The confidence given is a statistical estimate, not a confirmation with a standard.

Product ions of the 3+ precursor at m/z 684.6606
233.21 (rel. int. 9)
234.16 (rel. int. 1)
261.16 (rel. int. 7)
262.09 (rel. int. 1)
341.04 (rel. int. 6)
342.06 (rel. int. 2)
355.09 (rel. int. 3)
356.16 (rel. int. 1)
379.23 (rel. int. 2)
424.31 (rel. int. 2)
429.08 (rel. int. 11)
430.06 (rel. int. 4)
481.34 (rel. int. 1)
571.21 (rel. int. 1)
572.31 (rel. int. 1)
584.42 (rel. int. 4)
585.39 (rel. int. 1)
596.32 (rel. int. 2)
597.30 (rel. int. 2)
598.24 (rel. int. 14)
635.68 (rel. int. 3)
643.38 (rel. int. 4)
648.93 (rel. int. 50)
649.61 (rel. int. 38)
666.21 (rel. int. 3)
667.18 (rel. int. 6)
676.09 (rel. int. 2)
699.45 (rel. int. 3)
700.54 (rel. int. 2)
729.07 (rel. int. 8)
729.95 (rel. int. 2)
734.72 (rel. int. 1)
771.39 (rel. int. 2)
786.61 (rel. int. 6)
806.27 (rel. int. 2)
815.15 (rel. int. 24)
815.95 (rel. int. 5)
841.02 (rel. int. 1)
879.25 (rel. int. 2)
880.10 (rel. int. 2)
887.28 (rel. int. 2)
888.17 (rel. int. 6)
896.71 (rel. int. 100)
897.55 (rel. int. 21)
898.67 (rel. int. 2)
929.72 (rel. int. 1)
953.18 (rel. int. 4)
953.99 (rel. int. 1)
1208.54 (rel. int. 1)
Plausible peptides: {"FLYGDGNGKGDNDN(+0.98)GLGPLK": "90%"}
Modifications: deamidation on N14
Share of listed intensity explained: 49%
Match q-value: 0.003
From protein: SWI/SNF complex subunit SWI3 (SWI3, P32591)
Taxon: Saccharomyces cerevisiae
Residues the ladder does not order: G6-N7, G8-D13, G15-K20
Labelled peaks: y(18)²⁺ 896.71, y(17)²⁺ 815.15, y(18)³⁺ 598.24, a(2) 233.21, y(15)²⁺ 729.07, b(2) 261.16, y(16)²⁺ 786.61, y(13)²⁺ 643.38, y(6) 584.42, y(19)²⁺ 953.18, y(7) 699.45, b(5) 596.32, y(6) M+1 585.39

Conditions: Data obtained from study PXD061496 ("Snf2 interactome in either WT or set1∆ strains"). Species of origin: Saccharomyces cerevisiae. Recorded for this sample: material: Snf2-GFP affinity purification; extract: GFP nanobody pull-down, in-gel trypsin digest. The digestion used trypsin. What were the spectra measured on? Orbitrap Fusion. The fragment scans are low resolution (about ±0.5 m/z).